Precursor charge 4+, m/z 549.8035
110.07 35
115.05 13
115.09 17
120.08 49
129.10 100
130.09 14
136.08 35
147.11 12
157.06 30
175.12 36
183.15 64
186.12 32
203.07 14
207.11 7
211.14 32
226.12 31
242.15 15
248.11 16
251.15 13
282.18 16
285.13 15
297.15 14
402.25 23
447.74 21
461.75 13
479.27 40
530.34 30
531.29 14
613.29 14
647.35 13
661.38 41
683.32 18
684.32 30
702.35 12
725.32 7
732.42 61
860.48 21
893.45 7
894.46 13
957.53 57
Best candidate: VGKLQLHQGMFPQAMKNLR
Certainty: 90%
Elemental formula: C97H162N30O24S2
Calculated monoisotopic mass: 2195.1820 Da
Precursor mass error: +1.3 ppm
Intensity explained: 58%
Protein match: Histone-lysine N-methyltransferase SMYD3 (SMYD3, Q9H7B4)
Measured neutral mass: 2195.185 Da
Ion assignments:
129.10 a(2)+
732.42 y(6)+
957.53 y(8)+
120.08 imm F
661.38 y(5)+
479.27 y(8)++
175.12 y(1)+
110.07 imm H
186.12 internal GK
226.12 internal PQ
530.34 y(4)+
402.25 y(3)+
860.48 y(7)+
242.15 internal LQ
297.15 internal PQA
251.15 internal LH
702.35 y(12)-NH3++

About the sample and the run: Sample origin: Homo sapiens. Proteins were digested with trypsin. Peptide fragmentation: HCD.